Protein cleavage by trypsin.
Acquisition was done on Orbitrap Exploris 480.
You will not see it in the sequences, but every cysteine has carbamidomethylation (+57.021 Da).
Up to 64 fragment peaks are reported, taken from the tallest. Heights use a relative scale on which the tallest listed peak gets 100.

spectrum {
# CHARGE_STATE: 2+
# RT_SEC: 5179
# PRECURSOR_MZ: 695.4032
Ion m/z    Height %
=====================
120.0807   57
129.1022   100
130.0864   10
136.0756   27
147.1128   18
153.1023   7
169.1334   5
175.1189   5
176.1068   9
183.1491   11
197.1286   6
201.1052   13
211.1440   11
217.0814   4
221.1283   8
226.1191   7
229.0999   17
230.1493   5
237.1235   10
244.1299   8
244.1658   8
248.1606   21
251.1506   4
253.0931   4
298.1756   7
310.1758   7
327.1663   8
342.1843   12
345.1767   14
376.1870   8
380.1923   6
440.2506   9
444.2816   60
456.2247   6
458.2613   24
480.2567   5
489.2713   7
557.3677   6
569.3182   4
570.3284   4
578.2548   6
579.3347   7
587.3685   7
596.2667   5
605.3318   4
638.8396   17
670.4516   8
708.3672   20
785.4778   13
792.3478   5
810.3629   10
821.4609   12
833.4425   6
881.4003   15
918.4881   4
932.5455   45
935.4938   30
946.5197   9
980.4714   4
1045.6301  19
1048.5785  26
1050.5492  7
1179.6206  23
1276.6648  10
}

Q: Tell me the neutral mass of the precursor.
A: Subtract 1.00728 from the m/z and multiply the result by 2: 1388.792 Da.

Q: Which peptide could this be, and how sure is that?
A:
  TDKIFDLLPVTK	confident

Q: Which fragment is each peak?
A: 147.11 [y1]; 248.16 [y2]; 444.28 [y4]; 557.37 [y5]; 670.45 [y6]; 785.48 [y7]; 932.55 [y8]; 1045.63 [y9]; 587.37 [y10++]; 217.08 [b2]; 345.18 [b3]; 458.26 [b4]; 605.33 [b5]; 833.44 [b7]; 946.52 [b8]; 129.10 [y1-H2O]; 130.09 [y1-NH3]; 230.15 [y2-H2O]; 327.17 [b3-H2O]; 440.25 [b4-H2O]; 298.18 [int(PVT)]; 376.19 [int(IFD)]; 489.27 [int(IFDL)]; 120.08 [immonium F]

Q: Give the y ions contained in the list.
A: y1, y2, y4, y5, y6, y7, y8, y9 and y10.

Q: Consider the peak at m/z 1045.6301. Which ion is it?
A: The ion y9 gives the peak at m/z 1045.6301; it corresponds to the last 9 residues (IFDLLPVTK), charge 1+.

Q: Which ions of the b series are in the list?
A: b2, b3, b4, b5, b7 and b8.

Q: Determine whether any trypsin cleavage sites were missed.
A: 1, located after K3.